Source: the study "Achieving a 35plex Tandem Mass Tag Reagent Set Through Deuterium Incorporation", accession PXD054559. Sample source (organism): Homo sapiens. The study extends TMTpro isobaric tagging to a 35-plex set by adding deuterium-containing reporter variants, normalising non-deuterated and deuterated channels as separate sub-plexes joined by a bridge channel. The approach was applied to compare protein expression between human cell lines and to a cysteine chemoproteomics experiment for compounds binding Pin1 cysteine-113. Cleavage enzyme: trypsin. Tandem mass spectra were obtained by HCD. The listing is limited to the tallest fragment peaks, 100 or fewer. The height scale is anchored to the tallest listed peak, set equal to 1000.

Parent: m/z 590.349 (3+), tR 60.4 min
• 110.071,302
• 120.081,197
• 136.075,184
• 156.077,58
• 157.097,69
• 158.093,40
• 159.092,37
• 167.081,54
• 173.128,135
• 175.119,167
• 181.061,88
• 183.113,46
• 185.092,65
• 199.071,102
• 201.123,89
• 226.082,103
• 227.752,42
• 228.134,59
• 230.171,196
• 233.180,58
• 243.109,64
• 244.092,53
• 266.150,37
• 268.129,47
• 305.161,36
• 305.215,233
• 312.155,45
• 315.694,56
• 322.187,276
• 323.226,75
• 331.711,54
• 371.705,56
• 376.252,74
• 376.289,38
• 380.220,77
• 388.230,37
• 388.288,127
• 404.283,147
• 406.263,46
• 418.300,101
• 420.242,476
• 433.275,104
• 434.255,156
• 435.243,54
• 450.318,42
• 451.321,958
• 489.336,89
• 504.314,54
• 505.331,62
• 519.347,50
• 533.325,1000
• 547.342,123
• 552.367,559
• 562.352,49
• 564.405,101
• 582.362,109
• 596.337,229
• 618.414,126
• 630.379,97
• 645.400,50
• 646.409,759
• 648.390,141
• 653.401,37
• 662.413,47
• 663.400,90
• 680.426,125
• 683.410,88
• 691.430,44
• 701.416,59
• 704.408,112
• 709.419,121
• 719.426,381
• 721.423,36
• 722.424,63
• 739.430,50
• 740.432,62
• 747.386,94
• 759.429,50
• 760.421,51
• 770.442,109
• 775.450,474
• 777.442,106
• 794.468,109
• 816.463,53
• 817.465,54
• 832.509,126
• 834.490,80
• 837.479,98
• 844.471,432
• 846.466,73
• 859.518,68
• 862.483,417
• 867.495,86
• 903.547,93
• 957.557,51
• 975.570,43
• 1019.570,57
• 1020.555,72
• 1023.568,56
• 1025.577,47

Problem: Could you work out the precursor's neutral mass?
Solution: It comes to 1768.025 Da, via (m/z − 1.00728) × 3.

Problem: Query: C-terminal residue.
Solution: K (lysine).

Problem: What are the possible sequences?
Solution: (tmtpro)-DLIESLNQTK(tmtpro)
Match confidence: firm

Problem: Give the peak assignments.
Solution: 451.321 y1 +K(tmtpro); 552.367 y2 +T; 680.426 y3 +Q; 794.468 y4 +N; 420.242 b1 +(tmtpro)-D; 533.325 b2 +L; 646.409 b3 +I; 775.450 b4 +E; 862.483 b5 +S; 975.570 b6 +L; 662.413 y3-H2O; 663.400 y3-NH3; 331.711 y3-H2O++; 777.442 y4-NH3; 844.471 b5-H2O; 957.557 b6-H2O; 505.331 a2; 618.414 a3; 834.490 a5; 173.128 int. SL-CO; 183.113 int. SL-H2O; 201.123 int. SL; 228.134 int. LN; 243.109 int. NQ; 305.215 intact tag

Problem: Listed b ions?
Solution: b1, b2, b3, b4, b5 and b6.

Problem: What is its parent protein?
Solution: Cytoplasmic dynein 2 heavy chain 1 (DYNC2H1, Q8NCM8), residues 3456 to 3465.